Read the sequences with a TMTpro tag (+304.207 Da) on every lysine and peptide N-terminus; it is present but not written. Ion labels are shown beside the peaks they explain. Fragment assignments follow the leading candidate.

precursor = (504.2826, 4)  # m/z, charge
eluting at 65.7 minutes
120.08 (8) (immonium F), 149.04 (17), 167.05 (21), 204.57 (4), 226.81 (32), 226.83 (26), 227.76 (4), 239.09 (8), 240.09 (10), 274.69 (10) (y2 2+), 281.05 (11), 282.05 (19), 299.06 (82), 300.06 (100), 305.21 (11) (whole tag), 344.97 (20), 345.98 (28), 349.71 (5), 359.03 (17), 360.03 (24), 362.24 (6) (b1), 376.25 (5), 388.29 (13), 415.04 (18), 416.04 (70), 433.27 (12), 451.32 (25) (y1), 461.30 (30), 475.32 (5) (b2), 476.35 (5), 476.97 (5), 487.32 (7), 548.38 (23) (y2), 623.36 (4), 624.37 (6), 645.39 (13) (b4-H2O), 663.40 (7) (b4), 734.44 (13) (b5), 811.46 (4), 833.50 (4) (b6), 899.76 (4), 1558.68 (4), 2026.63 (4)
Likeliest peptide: GLSTAVGDEGGFAPK (near certain)
Modifications: only the fixed ones
Formula: C77[13C]14H146N18[15N]4O28
Monoisotopic mass: 2013.1028 Da
Backbone bonds with an ion: 7 of 14
From protein: Enolase (eno, Q6MPQ2)
Residues: 197-211
Precursor neutral mass: 2013.101 Da
Residues whose order the peaks leave open: S3-T4, G7-A13

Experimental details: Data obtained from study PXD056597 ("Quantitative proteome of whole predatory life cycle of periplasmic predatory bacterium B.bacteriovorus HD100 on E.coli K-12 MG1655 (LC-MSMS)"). Sample source (organism): Bdellovibrio bacteriovorus HD100. Sample details: strain: HD100 and K-12 MG1655; material: cell pellet; genotype: wild type; medium: Ca/HEPES buffer. Proteolytic enzyme: trypsin. Spectrometer: Orbitrap Fusion Lumos.